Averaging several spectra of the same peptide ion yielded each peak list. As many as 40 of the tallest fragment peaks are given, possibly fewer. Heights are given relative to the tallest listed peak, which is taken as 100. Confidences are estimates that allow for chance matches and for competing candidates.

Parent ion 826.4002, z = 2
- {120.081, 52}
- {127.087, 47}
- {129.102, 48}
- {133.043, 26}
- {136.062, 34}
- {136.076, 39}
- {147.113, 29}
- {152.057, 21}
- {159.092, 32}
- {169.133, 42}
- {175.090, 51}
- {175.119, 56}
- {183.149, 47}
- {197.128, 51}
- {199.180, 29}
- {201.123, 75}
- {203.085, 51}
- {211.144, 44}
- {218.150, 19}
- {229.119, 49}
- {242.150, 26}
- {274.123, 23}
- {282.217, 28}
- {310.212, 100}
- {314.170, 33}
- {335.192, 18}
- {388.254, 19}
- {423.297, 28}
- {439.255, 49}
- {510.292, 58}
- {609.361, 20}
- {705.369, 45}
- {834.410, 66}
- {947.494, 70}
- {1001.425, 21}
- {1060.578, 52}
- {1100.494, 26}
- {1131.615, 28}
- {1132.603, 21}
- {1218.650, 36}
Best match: AMAC(+57.02)SALIESGLWSR
Reliability: very strong
PTMs: carbamidomethylation on C4; Calculated monoisotopic mass: 1650.7858 Da; Matched intensity: 35%; Bonds covered: 9 of 14; Stretches of unproven order: A1-M2, S10-S14
Matched peaks:
mz,ion
947.494,y8
834.410,y7
175.119,y1
1060.578,y9
203.085,b2
175.090,a2
705.369,y6
1218.650,y11
159.092,imm W
1131.615,y10
133.043,imm C(cam)
274.123,b3
1132.603,y10 iso1

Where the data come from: The sample was taken from Escherichia coli. The method of fragmentation was HCD.